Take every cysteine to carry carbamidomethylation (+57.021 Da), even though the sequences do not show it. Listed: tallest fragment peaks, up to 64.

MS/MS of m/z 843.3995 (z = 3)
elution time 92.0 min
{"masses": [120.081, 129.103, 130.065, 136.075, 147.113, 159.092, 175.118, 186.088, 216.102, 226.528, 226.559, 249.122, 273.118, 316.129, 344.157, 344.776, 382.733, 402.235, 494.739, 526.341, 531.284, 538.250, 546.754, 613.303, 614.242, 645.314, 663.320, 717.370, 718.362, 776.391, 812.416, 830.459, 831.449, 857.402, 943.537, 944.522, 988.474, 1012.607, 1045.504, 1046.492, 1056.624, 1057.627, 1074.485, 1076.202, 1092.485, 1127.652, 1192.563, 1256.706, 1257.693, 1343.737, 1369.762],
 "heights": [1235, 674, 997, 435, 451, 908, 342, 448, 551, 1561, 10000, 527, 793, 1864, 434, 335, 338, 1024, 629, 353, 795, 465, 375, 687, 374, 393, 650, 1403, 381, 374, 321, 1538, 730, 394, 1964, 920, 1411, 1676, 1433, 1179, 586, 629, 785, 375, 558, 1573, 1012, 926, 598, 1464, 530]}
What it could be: {"EFSDKTPWTIMFGPDLTCPGTK": "strong, 90%"}
Modifications: only the fixed ones; Calculated monoisotopic mass: 2527.1763 Da; Mass error: +0.1 ppm; Share of listed intensity explained: 27%; Bond coverage: 8 of 21; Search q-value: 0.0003; Neutral mass: 2527.177 Da; Residues the ladder does not order: E1-T9, I10-M11, P14-D15, T17-C18, P19-T21
Fragment matches: 147.113: y1 +K, 402.235: y4 +PGT, 663.320: y6 +TC, 776.391: y7 +L, 988.474: y9 +PD, 494.739: y9 2+, 1045.504: y10 +G, 1192.563: y11 +F, 1092.485: b9, 546.754: b9 2+, 129.103: y1-H2O, 273.118: y5-NH3 2+, 645.314: y6-H2O, 1074.485: b9-H2O, 538.250: b9-NH3 2+, 249.122: a2, 120.081: imm(F), 159.092: imm(W)
Probable co-eluting peptide: SANASEALLLWNELR/2 at m/z 843.95, with 175.118: y1, 344.157: b4, 531.284: y4, 717.370: y5, 943.537: y7, 1056.624: y8, 1127.652: y9, 1256.706: y10, 1343.737: y11

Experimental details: Species of origin: Fomitopsis pinicola. Peptides were generated by digestion with trypsin. The mass spectrometer was Orbitrap Exploris 480.